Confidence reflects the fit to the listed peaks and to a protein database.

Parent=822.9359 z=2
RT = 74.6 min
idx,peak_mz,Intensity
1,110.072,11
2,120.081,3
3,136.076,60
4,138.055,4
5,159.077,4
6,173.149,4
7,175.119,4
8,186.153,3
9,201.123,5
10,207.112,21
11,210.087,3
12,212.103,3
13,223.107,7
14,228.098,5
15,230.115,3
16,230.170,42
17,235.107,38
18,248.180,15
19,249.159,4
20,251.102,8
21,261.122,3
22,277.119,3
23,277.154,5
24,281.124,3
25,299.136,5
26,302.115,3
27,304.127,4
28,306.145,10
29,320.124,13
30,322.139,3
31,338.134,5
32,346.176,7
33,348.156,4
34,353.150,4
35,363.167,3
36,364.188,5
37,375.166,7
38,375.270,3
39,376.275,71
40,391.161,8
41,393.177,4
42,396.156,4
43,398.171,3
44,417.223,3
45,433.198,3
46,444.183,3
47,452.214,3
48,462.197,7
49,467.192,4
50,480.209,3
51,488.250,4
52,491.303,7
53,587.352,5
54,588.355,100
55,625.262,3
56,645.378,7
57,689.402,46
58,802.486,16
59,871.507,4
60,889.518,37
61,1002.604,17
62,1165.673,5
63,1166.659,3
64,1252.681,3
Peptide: YAASSYLSLTPDK[TMT6plex]
Chance of being right: 0.99
Mods: a TMT 6/10/11-plex tag on K13; Chemical formula: C72[13C]4H118N15[15N]O24; Monoisotopic mass: 1643.8609 Da; Bond coverage: 11 of 12; Measured neutral mass: 1643.857 Da; Stretches of unproven order: Y1-A2
Assignments: 376.275 is y_1+, 491.303 is y_2+, 588.355 is y_3+, 689.402 is y_4+, 802.486 is y_5+, 889.518 is y_6+, 1002.604 is y_7+, 1165.673 is y_8+, 235.107 is b_2+, 306.145 is b_3+, 393.177 is b_4+, 480.209 is b_5+, 871.507 is y_6-H2O+, 375.166 is b_4-H2O+, 462.197 is b_5-H2O+, 625.262 is b_6-H2O+, 207.112 is a_2+, 452.214 is a_5+, 159.077 is internal AS, 201.123 is internal LS, 212.103 is internal AAS-H2O, 223.107 is internal SY-CO, 230.115 is internal AAS, 249.159 is internal YL-CO, 251.102 is internal SY, 277.154 is internal YL, 320.124 is internal SSY-H2O, 338.134 is internal SSY, 346.176 is internal SYL-H2O, 364.188 is internal SYL, 136.076 is imm. Y, 230.170 is whole tag

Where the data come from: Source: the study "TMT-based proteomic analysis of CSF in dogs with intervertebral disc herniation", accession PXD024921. Origin (species): Canis lupus familiaris. The sample: material: cerebrospinal fluid; multiplexed groups: intervertebral disc herniation and healthy control, with pooled internal standard. Proteins were subjected to digestion with trypsin. Instrument = Q Exactive Plus.